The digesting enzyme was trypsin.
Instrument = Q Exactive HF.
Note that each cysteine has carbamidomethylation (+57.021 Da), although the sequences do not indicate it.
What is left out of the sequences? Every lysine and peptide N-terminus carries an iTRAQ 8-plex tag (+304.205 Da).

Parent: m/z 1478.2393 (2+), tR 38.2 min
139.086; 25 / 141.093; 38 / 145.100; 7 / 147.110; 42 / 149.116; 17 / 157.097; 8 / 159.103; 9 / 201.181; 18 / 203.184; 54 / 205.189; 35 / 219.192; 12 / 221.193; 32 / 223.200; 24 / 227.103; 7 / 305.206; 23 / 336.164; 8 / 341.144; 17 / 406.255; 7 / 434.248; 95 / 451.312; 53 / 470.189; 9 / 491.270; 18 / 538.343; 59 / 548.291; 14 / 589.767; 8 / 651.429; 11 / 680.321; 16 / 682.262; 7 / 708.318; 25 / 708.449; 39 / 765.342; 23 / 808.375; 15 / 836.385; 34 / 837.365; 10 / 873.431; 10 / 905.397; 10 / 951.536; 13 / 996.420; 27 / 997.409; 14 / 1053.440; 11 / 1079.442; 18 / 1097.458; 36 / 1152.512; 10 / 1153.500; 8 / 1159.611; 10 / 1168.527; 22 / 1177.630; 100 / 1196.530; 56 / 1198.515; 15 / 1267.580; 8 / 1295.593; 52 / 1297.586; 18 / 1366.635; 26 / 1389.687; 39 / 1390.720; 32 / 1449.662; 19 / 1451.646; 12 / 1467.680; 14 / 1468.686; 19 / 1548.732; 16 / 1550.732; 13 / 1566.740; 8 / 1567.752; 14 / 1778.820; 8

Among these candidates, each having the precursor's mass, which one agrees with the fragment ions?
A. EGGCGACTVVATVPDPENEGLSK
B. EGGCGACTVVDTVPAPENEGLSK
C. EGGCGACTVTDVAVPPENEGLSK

Answer: A
Count the b and y ions that match: 20 for A, 17 for B and 17 for C.

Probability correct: 99%
Ions assigned:
- 451.31: y1
- 538.34: y2
- 651.43: y3
- 708.45: y4
- 951.54: y6
- 1177.63: y8
- 1389.69: y10
- 434.25: b1
- 491.27: b2
- 548.29: b3
- 708.32: b4
- 765.34: b5
- 836.39: b6
- 996.42: b7
- 1097.46: b8
- 1196.53: b9
- 1295.59: b10
- 1366.64: b11
- 1467.68: b12
- 1566.74: b13
- 1778.82: b15
- 1159.61: y8-H2O
- 1079.44: b8-H2O
- 1449.66: b12-H2O
- 1548.73: b13-H2O
- 406.26: a1
- 1168.53: a9
- 227.10: internal PE
- 341.14: internal PEN
- 682.26: internal PDPENE
- 1468.69: b12 M+1
- 1567.75: b13 M+1